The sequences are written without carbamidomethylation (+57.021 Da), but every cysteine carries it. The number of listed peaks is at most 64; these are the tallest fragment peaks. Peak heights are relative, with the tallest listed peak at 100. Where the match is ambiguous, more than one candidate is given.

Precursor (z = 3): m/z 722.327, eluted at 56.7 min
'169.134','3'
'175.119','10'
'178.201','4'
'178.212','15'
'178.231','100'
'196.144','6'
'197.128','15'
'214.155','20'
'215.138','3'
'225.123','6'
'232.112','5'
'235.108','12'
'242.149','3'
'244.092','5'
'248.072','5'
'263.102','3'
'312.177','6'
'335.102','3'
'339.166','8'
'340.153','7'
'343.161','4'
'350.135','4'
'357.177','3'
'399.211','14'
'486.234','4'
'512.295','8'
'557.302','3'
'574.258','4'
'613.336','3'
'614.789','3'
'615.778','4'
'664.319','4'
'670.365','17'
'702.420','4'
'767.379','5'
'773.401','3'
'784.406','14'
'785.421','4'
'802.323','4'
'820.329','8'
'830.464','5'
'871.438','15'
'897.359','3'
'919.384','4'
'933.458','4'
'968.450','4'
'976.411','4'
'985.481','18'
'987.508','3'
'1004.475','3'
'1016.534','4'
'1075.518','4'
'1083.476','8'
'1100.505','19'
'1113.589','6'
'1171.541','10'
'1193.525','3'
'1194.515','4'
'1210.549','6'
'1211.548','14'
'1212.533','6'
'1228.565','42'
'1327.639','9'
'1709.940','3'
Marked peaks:
175.119  y1 +R
312.177  y2 +H
399.211  y3 +S
512.295  y4 +L
613.336  y5 +T
670.365  y6 +G
784.406  y7 +N
871.438  y8 +S
985.481  y9 +N
1100.505  y10 +D
1171.541  y11 +A
1228.565  y12 +G
614.789  y12 2+
1327.639  y13 +V
664.319  y13 2+
242.149  b2 +QI
357.177  b3 +D
767.379  y7-NH3
968.450  y9-NH3
1083.476  y10-NH3
1210.549  y12-H2O
1211.548  y12-NH3
225.123  b2-NH3
339.166  b3-H2O
340.153  b3-NH3
486.234  b4-H2O
574.258  b5-NH3
820.329  b7-H2O
919.384  b8-H2O
976.411  b9-H2O
214.155  a2
197.128  internal-TL-H2O
215.138  internal-TL
235.108  internal-FS
244.092  internal-GAD
248.072  internal-SC
263.102  internal-DF
335.102  internal-SSC
343.161  internal-VGAD
350.135  internal-DFS
Candidates, best first:
#1 QIDFSSCVGADNSNGTLSHR	confident, 99%
Elemental formula: C87H137N29O34S
Monoisotopic mass: 2163.9603 Da
Explained intensity: 64%
Backbone bonds with an ion: 15 of 19
Source protein: GLABROUS1 enhancer-binding protein (GEBP, Q9ASZ1)
Residues: 6-25
Precursor neutral mass: 2163.959 Da

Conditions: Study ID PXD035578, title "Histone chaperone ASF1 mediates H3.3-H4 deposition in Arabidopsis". Source species: Arabidopsis thaliana. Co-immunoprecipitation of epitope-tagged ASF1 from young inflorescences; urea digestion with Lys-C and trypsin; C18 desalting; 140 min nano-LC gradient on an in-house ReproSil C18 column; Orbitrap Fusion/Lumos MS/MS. The sample: strain: Col-0; method: IP-MS, 140 min gradient, Orbitrap. The digest was prepared with trypsin. Fragmentation was carried out by HCD.